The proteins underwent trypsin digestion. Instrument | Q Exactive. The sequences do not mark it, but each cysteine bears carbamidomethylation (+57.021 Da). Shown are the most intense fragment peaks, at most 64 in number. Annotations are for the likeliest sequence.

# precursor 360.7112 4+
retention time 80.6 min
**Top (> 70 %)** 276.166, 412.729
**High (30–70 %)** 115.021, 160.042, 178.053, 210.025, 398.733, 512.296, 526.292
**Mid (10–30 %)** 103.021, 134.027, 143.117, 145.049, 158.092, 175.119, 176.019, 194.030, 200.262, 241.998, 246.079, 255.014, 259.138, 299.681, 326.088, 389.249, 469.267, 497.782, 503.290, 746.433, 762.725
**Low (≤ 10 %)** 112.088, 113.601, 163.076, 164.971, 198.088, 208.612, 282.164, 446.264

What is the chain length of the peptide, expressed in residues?
12 residues long.

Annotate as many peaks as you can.
276.17,y2
412.73,b6²⁺
526.29,b9²⁺
175.12,y1
503.29,y5
469.27,b7²⁺
389.25,y3
259.14,y2-NH3
497.78,b8²⁺
299.68,b4²⁺
158.09,y1-NH3
112.09,imm R-NH3

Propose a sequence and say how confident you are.
WRRVPELGGITR
Certainty: 99%